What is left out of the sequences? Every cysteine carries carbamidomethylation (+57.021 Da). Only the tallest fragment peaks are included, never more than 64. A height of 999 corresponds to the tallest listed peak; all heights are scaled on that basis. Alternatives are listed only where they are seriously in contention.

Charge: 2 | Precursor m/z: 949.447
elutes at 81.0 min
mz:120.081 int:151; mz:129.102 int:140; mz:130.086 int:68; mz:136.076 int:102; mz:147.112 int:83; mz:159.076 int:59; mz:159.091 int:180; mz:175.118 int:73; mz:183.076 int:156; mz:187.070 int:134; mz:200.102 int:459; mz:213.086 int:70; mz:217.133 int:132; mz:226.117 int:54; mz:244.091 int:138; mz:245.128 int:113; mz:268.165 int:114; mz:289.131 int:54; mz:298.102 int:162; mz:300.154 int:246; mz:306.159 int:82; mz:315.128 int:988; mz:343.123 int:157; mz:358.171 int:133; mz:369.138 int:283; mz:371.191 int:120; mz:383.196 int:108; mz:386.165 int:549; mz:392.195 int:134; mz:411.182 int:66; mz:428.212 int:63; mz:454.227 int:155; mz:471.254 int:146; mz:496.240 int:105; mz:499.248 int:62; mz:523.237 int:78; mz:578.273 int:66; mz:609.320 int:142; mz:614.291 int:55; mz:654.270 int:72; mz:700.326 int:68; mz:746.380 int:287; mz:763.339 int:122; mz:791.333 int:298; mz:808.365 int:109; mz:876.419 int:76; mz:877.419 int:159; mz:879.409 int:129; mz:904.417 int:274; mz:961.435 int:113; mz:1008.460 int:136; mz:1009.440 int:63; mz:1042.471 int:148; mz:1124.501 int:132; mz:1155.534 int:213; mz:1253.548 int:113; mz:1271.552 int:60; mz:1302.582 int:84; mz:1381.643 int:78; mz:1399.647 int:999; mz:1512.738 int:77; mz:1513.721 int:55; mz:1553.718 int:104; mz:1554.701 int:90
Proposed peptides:
* AQDALPFFMMHLGYEK (prob. 99%)
Intensity explained: 70%
Bonds covered: 11 of 15
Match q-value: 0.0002
Protein match: Cytoskeleton-associated protein 5 (Ckap5, A2AGT5)
Location: 1038-1053
Organism: Mus musculus
Measured neutral mass: 1896.879 Da
Residues whose order the peaks leave open: A1-Q2, P6-F7, G13-E15
Peak annotations:
147.112,y1
496.240,y4
609.320,y5
746.380,y6
877.419,y7
1008.460,y8
1155.534,y9
1399.647,y11
700.326,y11++
1512.738,y12
200.102,b2
315.128,b3
386.165,b4
499.248,b5
129.102,y1-H2O
130.086,y1-NH3
1381.643,y11-H2O
183.076,b2-NH3
298.102,b3-NH3
369.138,b4-NH3
358.171,a4
471.254,a5
159.076,int DA-CO
187.070,int DA
217.133,int PF-CO
244.091,int QD
245.128,int PF
300.154,int DAL
392.195,int PFF
428.212,int QDAL
523.237,int PFFM
791.333,int PFFMMH
120.081,F immonium
136.076,Y immonium

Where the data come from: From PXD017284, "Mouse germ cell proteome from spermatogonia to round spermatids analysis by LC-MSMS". Taxon: Mus musculus. Experimental condition: material: male germ cells; fraction: fraction 4. For digestion, trypsin was used. Acquisition details: instrument Q Exactive HF, fragmentation HCD.